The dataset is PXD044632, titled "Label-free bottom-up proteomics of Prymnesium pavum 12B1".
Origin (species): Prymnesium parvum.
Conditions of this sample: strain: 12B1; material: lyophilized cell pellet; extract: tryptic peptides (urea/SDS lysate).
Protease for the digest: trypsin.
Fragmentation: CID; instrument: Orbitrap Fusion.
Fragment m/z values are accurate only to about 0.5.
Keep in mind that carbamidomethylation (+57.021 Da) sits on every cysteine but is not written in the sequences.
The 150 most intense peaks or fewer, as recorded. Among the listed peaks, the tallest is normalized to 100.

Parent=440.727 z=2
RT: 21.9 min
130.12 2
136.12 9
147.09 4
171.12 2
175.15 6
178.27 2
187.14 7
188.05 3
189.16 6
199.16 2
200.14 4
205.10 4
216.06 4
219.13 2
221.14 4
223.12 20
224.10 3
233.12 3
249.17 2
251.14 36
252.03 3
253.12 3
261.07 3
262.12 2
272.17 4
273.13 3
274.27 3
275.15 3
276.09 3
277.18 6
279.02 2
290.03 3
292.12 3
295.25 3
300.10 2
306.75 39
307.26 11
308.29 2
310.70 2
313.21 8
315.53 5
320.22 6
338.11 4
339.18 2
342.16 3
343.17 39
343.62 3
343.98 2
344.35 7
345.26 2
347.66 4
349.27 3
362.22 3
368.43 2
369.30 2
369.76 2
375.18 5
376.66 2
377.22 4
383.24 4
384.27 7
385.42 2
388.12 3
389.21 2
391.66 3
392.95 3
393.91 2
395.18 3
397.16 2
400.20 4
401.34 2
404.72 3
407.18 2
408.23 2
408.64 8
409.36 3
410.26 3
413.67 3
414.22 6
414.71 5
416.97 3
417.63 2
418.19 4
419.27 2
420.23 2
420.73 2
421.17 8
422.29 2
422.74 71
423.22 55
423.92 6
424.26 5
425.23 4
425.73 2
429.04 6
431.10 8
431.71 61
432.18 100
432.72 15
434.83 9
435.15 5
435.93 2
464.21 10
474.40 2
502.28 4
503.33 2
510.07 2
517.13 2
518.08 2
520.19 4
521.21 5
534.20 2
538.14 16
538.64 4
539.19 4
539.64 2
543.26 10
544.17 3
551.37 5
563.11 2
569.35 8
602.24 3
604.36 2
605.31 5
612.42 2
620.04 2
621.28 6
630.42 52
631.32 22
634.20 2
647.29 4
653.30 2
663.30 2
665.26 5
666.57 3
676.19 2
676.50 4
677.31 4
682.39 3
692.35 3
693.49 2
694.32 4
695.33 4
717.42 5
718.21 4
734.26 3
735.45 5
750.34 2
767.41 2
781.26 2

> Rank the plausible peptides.
YSSTVPAR (probable)

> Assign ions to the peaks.
y1 = 175.15, a2 = 223.12, b2 = 251.14, b3 = 338.11, y3 = 343.17, precursor-H2O++ = 431.71, b5 = 538.14, y5 = 543.26, y5 isotope = 544.17, y6 = 630.42, y6 isotope = 631.32

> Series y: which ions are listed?
y1, y3, y5 and y6.

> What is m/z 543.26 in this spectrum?
Identity of m/z 543.26: y5 - the last 5 residues (TVPAR), charge 1+.

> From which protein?
non-specific serine/threonine protein kinase (AB1Y20_005262, A0AB34J621), residues 779 to 786.

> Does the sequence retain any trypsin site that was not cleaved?
Missed cleavages: none.